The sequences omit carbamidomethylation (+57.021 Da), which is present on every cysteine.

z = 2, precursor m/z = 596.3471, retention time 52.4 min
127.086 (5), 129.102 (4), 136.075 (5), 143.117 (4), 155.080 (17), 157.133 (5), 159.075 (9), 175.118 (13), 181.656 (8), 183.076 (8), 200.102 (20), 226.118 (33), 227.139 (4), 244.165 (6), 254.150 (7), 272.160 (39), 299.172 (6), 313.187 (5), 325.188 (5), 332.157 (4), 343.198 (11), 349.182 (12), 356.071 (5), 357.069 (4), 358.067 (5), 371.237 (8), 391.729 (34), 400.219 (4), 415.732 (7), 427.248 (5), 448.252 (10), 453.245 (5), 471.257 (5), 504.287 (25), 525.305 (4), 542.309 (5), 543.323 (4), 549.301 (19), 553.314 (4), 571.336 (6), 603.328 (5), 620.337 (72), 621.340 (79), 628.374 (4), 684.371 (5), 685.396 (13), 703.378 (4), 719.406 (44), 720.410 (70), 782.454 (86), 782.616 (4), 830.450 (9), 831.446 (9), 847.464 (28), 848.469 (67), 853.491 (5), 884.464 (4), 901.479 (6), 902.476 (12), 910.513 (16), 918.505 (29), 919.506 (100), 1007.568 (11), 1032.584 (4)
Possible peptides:
1) LAPGAPGGTVPVR (prob. 0.99)
Mods: none
Monoisotopic mass: 1190.6772 Da
Precursor mass error: +2.1 ppm
Intensity explained: 36%
Measured neutral mass: 1190.680 Da
Residues the ladder does not order: L1-A2, T9-V10
Ion assignments:
127.086 5 ?
129.102 4 ?
136.075 5 ?
143.117 4 ?
155.080 17 ?
157.133 5 a2
159.075 9 ?
175.118 13 y1
181.656 8 ?
183.076 8 ?
200.102 20 ?
226.118 33 internal-APG
227.139 4 ?
244.165 6 ?
254.150 7 ?
272.160 39 ?
299.172 6 ?
313.187 5 ?
325.188 5 ?
332.157 4 ?
343.198 11 y7++
349.182 12 ?
356.071 5 ?
357.069 4 ?
358.067 5 ?
371.237 8 y3
391.729 34 y8++
400.219 4 ?
415.732 7 ?
427.248 5 y9++
448.252 10 ?
453.245 5 ?
471.257 5 ?
504.287 25 y11++
525.305 4 ?
542.309 5 ?
543.323 4 ?
549.301 19 ?
553.314 4 ?
571.336 6 ?
603.328 5 b8-H2O
620.337 72 ?
621.340 79 b8
628.374 4 y6
684.371 5 ?
685.396 13 y7
703.378 4 ?
719.406 44 ?
720.410 70 ?
782.454 86 y8
782.616 4 ?
830.450 9 ?
831.446 9 ?
847.464 28 ?
848.469 67 ?
853.491 5 y9
884.464 4 ?
901.479 6 ?
902.476 12 ?
910.513 16 y10
918.505 29 b11
919.506 100 ?
1007.568 11 y11
1032.584 4 ?

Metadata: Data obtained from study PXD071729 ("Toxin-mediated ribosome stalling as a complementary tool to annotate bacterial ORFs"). The biological source of the sample is Mycobacterium tuberculosis H37Rv. Protein digestion was performed with trypsin. Acquisition was done on Orbitrap Eclipse.